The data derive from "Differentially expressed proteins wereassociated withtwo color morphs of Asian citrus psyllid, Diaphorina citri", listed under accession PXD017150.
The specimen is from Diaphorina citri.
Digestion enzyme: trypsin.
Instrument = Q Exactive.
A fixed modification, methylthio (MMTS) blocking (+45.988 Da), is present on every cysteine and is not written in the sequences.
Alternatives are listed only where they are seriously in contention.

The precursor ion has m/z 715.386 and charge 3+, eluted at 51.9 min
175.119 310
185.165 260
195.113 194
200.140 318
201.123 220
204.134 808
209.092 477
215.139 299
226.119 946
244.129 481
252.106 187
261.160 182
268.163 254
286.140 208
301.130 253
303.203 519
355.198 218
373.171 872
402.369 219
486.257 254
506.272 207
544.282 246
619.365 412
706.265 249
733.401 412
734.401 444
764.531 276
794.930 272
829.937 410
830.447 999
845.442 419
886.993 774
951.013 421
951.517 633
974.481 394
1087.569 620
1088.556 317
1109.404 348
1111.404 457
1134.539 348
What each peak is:
mz,ion
204.13,y2
226.12,b2-H2O
244.13,b2
303.20,y3
373.17,b3
486.26,b4
544.28,y10^2
845.44,y8
951.01,y18^2
951.52,y18^2 isotope
974.48,y9
1087.57,y10
Candidates, best first:
  DKEIASLTAKLEDEQGLVGK: 90%
Chemical formula: C92H158N24O34 | Calculated monoisotopic mass: 2143.1372 Da | Intensity explained: 41% | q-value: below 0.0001 | Taxon: Diaphorina citri